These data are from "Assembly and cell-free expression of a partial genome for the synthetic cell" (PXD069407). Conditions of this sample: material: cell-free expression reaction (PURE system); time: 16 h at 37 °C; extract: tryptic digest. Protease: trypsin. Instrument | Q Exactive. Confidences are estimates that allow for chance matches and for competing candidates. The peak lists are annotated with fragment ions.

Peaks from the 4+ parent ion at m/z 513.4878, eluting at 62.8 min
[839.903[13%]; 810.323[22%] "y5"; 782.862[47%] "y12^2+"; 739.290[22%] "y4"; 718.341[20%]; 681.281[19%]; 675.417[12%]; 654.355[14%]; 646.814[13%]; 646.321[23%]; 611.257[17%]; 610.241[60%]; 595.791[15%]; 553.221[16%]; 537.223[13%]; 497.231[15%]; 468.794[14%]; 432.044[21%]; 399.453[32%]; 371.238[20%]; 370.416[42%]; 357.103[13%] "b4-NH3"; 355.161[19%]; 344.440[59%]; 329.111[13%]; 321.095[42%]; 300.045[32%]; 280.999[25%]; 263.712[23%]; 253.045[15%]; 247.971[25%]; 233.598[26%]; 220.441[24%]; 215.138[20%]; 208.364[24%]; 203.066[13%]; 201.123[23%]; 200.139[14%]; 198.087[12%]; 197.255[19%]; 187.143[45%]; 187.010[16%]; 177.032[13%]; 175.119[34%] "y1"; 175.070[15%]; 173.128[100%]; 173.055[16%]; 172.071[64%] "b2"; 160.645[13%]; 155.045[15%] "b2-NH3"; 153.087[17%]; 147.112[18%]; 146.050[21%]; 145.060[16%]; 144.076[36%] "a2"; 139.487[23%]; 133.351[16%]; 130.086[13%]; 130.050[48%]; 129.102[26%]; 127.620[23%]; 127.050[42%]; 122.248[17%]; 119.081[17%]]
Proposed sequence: NGDSLTLRPEGTAGC(gsh)VR
Est. probability: 40%
Precursor neutral mass: 2049.922 Da